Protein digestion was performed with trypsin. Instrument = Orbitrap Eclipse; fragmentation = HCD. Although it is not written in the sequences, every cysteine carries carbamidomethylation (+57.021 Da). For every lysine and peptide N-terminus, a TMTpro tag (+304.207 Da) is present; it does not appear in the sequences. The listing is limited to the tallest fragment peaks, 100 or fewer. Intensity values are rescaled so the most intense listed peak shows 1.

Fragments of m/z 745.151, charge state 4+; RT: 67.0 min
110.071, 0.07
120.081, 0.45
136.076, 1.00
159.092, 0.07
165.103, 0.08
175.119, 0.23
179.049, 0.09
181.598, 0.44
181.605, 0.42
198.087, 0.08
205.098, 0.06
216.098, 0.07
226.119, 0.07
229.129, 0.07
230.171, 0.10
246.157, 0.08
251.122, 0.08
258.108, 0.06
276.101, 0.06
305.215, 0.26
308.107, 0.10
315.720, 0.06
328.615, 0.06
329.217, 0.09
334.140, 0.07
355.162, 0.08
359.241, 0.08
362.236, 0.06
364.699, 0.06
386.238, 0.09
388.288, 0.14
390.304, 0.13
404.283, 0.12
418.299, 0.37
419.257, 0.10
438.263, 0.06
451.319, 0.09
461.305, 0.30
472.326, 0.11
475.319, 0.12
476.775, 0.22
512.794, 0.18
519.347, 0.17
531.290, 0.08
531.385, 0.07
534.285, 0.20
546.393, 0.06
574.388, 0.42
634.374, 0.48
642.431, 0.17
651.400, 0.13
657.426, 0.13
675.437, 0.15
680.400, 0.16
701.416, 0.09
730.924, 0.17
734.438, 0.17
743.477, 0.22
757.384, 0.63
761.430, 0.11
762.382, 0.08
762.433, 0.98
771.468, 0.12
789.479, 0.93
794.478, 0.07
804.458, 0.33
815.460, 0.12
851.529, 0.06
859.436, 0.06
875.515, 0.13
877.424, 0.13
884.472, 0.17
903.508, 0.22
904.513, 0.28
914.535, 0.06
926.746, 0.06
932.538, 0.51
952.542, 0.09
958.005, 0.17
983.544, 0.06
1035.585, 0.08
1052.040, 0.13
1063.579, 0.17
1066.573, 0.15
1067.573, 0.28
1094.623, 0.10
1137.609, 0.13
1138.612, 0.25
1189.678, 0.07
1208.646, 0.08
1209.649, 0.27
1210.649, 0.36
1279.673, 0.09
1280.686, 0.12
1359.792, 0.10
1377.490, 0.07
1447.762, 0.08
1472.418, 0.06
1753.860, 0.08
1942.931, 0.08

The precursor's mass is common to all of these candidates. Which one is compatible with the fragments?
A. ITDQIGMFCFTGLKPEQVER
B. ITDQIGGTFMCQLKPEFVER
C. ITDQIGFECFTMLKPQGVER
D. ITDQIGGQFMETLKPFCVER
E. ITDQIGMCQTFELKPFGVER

A, which is ITDQIGMFCFTGLKPEQVER.

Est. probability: 99%
Fragment annotation: 120.081 is imm. F, 175.119 is y(1), 305.215 is cleaved tag, 355.162 is int PEQ, 390.304 is a(1), 418.299 is b(1), 519.347 is b(2), 531.290 is y(4), 634.374 is b(3), 680.400 is y(9)^2+, 730.924 is y(10)^2+, 734.438 is a(4), 757.384 is y(6), 762.433 is b(4), 804.458 is y(11)^2+, 875.515 is b(5), 884.472 is y(12)^2+, 914.535 is b(6)-H2O, 932.538 is b(6), 958.005 is y(13)^2+, 1035.585 is a(7), 1052.040 is y(15)^2+, 1063.579 is b(7), 1189.678 is y(7), 1210.649 is b(8), 1279.673 is b(17)-NH3^2+, 1359.792 is y(9)